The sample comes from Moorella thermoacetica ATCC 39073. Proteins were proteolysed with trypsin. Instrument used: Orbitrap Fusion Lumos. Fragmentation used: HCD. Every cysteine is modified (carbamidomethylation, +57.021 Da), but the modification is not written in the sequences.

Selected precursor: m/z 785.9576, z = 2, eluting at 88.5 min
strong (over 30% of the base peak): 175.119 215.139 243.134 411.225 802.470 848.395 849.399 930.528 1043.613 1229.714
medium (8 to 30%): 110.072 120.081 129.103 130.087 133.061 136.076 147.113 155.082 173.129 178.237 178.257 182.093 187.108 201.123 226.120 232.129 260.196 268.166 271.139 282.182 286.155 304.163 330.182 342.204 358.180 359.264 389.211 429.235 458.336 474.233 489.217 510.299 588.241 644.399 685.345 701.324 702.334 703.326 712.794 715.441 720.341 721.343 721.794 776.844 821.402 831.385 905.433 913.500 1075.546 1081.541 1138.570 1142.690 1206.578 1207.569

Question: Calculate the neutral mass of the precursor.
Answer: Multiplying (m/z − 1.00728) by 2 gives a neutral mass of 1569.901 Da.

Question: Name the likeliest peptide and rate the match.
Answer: LEVSVLQSAGEVVLK (secure)

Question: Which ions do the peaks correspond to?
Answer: 129.103: y1-H2O, 130.087: y1-NH3, 147.113: y1, 187.108: internal VS, 215.139: a2, 243.134: b2, 260.196: y2, 342.204: b3, 359.264: y3, 411.225: b4-H2O, 429.235: b4, 458.336: y4, 510.299: b5-H2O, 644.399: y6, 715.441: y7, 802.470: y8, 913.500: y9-NH3, 930.528: y9, 1043.613: y10, 1142.690: y11, 1229.714: y12

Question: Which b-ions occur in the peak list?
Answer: b2, b3 and b4.

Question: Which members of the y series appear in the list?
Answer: y1, y2, y3, y4, y6, y7, y8, y9, y10, y11 and y12.

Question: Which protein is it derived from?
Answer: Peptidase S8 and S53, subtilisin, kexin, sedolisin (Moth_2364, Q2RFZ3), residues 940 to 954; number of other genes with the same peptide: 1.